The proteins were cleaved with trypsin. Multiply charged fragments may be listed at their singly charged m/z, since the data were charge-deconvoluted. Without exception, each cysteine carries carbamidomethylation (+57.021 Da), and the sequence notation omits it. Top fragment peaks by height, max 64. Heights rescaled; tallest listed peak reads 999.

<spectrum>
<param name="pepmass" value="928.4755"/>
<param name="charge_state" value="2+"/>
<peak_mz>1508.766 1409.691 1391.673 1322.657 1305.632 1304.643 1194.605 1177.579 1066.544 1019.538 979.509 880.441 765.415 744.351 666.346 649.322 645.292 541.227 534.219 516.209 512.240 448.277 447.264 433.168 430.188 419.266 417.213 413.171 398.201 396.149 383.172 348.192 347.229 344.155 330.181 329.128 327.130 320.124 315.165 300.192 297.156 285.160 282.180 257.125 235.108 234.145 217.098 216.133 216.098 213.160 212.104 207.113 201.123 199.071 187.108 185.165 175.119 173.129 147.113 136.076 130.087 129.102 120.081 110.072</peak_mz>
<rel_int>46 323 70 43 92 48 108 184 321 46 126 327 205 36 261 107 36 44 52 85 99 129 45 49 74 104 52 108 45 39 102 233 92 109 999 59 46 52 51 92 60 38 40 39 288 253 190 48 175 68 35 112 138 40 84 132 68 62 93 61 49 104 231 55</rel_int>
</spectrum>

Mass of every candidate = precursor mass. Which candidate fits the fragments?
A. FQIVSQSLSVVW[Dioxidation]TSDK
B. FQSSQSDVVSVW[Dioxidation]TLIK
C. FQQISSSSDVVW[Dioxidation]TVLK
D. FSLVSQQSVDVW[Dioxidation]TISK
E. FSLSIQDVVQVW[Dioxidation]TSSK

D, i.e. FSLVSQQSVDVW[Dioxidation]TISK.

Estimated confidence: 90%
Assigned peaks: y1 = 147.113; y2 = 234.145; y3 = 347.229; y4 = 448.277; y5 = 666.346; y6 = 765.415; y7 = 880.441; y8 = 979.509; y9 = 1066.544; y10 = 1194.605; y11 = 1322.657; y12 = 1409.691; y13 = 1508.766; b2 = 235.108; b3 = 348.192; b4 = 447.264; y1-H2O = 129.102; y1-NH3 = 130.087; y2-H2O = 216.133; y5-NH3 = 649.322; y10-NH3 = 1177.579; y11-H2O = 1304.643; y11-NH3 = 1305.632; b2-H2O = 217.098; b3-H2O = 330.181; a2 = 207.113; a4 = 419.266; internal-SL-CO = 173.129; internal-LV-CO = 185.165; internal-VS = 187.108; internal-SL = 201.123; internal-LV = 213.160; internal-SQ = 216.098; internal-QQ = 257.125; internal-SLV-H2O = 282.180; internal-VSQ-H2O = 297.156; internal-SLV = 300.192; internal-VSQ = 315.165; internal-W[Dioxidation]T = 320.124; internal-SQQ = 344.155; internal-DVW[Dioxidation]T = 534.219; immonium F = 120.081